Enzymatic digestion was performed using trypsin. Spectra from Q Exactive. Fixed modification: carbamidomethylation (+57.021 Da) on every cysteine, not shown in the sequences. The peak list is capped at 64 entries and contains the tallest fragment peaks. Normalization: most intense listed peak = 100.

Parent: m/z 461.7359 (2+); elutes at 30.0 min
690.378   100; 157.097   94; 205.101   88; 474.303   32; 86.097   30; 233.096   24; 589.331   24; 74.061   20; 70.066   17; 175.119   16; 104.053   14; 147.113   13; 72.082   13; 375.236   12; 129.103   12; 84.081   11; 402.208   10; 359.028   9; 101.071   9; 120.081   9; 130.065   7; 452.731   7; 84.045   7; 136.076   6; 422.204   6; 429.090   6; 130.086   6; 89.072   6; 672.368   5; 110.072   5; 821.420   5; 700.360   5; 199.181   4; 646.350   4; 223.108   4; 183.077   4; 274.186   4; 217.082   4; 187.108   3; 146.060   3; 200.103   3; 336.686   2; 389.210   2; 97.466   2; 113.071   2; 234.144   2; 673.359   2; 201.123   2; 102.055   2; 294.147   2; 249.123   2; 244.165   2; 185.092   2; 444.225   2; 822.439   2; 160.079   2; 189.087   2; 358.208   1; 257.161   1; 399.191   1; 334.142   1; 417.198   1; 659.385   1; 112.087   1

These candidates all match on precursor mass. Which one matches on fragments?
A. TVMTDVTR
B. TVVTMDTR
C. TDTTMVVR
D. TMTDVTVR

Chosen: D (TMTDVTVR).

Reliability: 0.99
Peak labels: 72.082 [Imm-V], 74.061 [a(1)], 104.053 [Imm-M], 112.087 [Imm-R-NH3], 175.119 [y(1)], 189.087 [int(TD-CO)], 201.123 [int(VT)], 205.101 [a(2)], 217.082 [int(TD)], 233.096 [b(2)], 257.161 [y(2)-NH3], 274.186 [y(2)], 334.142 [b(3)], 336.686 [y(6)-H2O++], 358.208 [y(3)-NH3], 375.236 [y(3)], 402.208 [y(7)-H2O++], 417.198 [int(TDVT)], 452.731 [precursor-H2O++], 474.303 [y(4)], 589.331 [y(5)], 672.368 [y(6)-H2O], 673.359 [y(6)-NH3], 690.378 [y(6)], 821.420 [y(7)]